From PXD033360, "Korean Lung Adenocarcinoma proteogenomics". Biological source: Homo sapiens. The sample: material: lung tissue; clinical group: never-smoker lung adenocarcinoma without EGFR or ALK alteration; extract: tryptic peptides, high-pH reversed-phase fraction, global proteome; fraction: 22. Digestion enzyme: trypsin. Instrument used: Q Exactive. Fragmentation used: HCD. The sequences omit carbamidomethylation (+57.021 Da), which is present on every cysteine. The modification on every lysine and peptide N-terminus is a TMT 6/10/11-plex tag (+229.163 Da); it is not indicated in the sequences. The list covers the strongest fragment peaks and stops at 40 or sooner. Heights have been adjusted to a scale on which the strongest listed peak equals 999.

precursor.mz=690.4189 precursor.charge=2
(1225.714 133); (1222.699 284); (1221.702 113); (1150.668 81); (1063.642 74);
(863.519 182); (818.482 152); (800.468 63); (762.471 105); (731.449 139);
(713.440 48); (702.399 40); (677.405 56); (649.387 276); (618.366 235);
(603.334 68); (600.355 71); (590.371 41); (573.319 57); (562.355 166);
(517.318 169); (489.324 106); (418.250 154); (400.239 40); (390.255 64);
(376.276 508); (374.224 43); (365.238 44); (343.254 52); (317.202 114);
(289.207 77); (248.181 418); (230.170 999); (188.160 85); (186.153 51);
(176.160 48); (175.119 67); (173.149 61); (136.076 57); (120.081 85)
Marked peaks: intact tag (230.170), a1 (289.207), b1 (317.202), y1 (376.276), a2 (390.255), b2-H2O (400.239), b2 (418.250), a3 (489.324), b3 (517.318), y2 (562.355), a4 (590.371), b4-H2O (600.355), b4 (618.366), y3 (649.387), b5-H2O (713.440), b5 (731.449), y4 (762.471), b6-H2O (800.468), b6 (818.482), y5 (863.519), y7 (1063.642)
Peptide matches:
1. STVTLSWK (confidence 99%)
Modified residues: only the fixed ones
Mass error: +0.5 ppm
Intensity explained: 67%
Backbone bonds with an ion: 7 of 7
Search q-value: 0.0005
Precursor neutral mass: 1378.823 Da
Order not shown by the fragments: none